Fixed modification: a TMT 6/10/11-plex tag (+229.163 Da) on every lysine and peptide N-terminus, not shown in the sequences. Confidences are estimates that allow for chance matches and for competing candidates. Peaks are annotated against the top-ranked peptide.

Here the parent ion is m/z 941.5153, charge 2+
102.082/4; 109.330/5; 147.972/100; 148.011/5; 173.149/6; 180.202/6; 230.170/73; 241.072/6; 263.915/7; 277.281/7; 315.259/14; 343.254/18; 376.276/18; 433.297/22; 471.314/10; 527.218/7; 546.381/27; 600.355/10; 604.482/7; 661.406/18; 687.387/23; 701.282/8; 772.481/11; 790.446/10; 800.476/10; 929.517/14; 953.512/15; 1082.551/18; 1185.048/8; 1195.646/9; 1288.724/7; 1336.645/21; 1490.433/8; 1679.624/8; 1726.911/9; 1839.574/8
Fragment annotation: 376.276 -> y1, 433.297 -> y2, 546.381 -> y3, 661.406 -> y4, 790.446 -> y5, 953.512 -> y6, 1082.551 -> y7, 1195.646 -> y8, 343.254 -> b1, 471.314 -> b2, 600.355 -> b3, 687.387 -> b4, 800.476 -> b5, 929.517 -> b6, 1336.645 -> b9, 315.259 -> a1, 772.481 -> a5, 230.170 -> whole tag
Proposed peptides:
  LQESIEYEDLGK (confident)
Mods: only the fixed ones
Molecular formula: C78[13C]8H138N16[15N]2O28
Theoretical neutral mass: 1881.0137 Da
Precursor error: +1.2 ppm
Share of listed intensity explained: 61%
Bond coverage: 11 of 11
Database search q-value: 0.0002
Taxon: Canis lupus
Measured neutral mass: 1881.016 Da
Order taken from the database: none

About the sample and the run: Organism(s): Canis lupus familiaris. Conditions of this sample: strain: MDCK-II. The peptides result from digestion with trypsin. Acquired on Orbitrap Fusion Lumos.